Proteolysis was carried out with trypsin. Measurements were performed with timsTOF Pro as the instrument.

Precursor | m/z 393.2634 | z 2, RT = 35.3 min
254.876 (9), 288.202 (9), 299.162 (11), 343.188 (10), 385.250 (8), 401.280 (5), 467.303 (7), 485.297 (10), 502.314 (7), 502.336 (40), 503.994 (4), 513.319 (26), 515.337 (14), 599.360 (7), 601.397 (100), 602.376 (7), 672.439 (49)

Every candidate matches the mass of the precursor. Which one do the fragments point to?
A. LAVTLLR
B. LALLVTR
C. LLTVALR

Pick A, LAVTLLR.

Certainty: 0.99
Fragment assignments: y2 288.202 | y3 401.280 | y4 502.336 | y5 601.397 | y6 672.439 | b4 385.250